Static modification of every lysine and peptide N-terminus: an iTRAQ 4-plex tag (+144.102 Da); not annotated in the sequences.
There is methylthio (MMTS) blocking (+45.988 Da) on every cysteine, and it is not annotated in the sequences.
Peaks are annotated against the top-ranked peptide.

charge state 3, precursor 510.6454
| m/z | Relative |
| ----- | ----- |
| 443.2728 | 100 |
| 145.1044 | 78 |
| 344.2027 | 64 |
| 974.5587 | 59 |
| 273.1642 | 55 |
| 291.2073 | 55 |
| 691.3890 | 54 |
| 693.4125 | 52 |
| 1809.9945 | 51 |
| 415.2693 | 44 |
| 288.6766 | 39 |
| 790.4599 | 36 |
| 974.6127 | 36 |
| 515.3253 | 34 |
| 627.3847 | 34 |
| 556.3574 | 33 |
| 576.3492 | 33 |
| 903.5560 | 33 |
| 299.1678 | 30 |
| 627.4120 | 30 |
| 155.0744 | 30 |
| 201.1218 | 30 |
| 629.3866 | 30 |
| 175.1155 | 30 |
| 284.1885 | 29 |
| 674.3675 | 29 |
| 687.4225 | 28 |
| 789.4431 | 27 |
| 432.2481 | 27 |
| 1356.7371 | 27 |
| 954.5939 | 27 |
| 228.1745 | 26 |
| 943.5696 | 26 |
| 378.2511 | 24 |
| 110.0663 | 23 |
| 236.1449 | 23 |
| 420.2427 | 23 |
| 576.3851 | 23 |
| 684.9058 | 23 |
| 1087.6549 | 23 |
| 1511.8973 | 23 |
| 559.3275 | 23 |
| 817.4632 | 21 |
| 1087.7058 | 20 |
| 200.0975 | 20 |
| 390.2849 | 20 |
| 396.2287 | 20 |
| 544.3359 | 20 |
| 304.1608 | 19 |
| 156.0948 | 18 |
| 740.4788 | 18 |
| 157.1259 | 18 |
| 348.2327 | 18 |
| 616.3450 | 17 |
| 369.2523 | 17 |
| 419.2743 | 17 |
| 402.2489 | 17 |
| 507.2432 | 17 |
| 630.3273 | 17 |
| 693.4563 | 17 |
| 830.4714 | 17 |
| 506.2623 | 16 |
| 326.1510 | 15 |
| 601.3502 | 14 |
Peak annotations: y1 175.1155 | y2 304.1608 | y3 576.3492 | y4 691.3890 | y5 790.4599 | y6 903.5560 | y7 974.5587 | y8 1087.6549 | y8^2+ 544.3359 | y10^2+ 629.3866 | b1 273.1642 | b2 344.2027 | b3 443.2728 | b4 556.3574 | b5 627.3847 | b6 740.4788 | y3-NH3 559.3275 | y4-NH3 674.3675 | int VDKE 616.3450
Candidates, best first:
1) QAVIALVDKER [almost certain]
Mods: only the fixed ones | Calculated monoisotopic mass: 1528.9181 Da | Precursor error: -2.4 ppm | Measured neutral mass: 1528.914 Da

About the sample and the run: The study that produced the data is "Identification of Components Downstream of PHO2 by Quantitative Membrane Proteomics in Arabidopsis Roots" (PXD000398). Source species: Arabidopsis thaliana. Sample conditions: material: root; fraction: SCX fraction 48. The protease here was trypsin. The experiment used TripleTOF 5600 as its mass spectrometer.